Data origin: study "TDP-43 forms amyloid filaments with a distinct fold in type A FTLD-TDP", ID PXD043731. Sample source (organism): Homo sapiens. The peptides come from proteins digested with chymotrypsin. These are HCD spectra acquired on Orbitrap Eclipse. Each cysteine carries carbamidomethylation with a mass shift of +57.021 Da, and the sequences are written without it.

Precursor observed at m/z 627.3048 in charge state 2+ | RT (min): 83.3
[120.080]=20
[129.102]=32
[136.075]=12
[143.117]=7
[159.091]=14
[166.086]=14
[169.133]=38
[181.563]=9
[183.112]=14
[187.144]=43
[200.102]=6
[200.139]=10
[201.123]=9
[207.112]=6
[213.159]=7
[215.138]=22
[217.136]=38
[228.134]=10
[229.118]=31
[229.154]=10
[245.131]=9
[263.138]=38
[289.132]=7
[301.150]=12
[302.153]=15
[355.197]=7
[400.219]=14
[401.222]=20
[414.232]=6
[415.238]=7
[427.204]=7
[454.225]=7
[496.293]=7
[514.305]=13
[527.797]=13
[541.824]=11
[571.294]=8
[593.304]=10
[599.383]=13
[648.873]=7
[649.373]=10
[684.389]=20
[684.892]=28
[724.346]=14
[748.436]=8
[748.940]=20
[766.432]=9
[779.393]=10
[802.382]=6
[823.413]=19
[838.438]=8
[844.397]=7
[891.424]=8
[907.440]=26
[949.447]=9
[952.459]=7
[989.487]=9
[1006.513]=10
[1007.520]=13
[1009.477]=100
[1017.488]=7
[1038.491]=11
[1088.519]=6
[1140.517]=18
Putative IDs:
1. LMGEVMREAAF, probability 99%
PTMs: none; Elemental formula: C54H88N14O16S2; Matched intensity: 30%; From protein: V-type proton ATPase subunit D (ATP6V1D, Q9Y5K8); Position in protein: 57-67; Organism: Homo sapiens; Neutral mass: 1252.595 Da; Cleavage: one end was not made by the enzyme
Ions assigned: 120.080 (immonium F), 166.086 (y1), 217.136 (a2), 245.131 (b2), 302.153 (b3), 593.304 (y5), 724.346 (y6), 823.413 (y7), 952.459 (y8), 989.487 (a9), 1009.477 (y9), 1017.488 (b9), 1088.519 (b10), 1140.517 (y10)